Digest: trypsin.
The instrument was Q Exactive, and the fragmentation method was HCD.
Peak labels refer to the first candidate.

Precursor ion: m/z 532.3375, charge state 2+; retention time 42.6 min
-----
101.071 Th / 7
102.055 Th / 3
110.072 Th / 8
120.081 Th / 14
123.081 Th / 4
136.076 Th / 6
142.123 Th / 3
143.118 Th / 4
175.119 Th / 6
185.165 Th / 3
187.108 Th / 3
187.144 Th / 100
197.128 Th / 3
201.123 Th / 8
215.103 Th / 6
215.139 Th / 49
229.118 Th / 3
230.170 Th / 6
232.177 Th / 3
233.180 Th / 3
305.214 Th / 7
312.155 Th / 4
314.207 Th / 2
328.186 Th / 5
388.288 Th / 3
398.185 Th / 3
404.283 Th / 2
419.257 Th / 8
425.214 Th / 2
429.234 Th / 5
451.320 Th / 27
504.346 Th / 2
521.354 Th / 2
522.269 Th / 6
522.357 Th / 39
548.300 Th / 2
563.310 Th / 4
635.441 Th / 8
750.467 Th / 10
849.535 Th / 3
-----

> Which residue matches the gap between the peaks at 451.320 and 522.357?
Difference 71.037, in line with alanine (A) (residue mass 71.037).

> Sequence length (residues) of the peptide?
A total of 7 residues.

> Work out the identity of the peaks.
451.320 → y1
522.357 → y2
635.441 → y3
750.467 → y4
849.535 → y5
215.139 → b2
314.207 → b3
429.234 → b4
504.346 → y2-H2O
197.128 → b2-H2O
187.144 → a2
187.108 → VD-CO internal
201.123 → DI-CO internal
215.103 → VD internal
229.118 → DI internal
328.186 → LVD internal
305.214 → tag ion

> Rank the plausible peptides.
* TLVDIAK(+304.21) (high, 98%)

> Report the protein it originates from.
T-complex protein 1 subunit eta (CCT7, Q99832), residues 78 to 84 (shared; other genes: 1).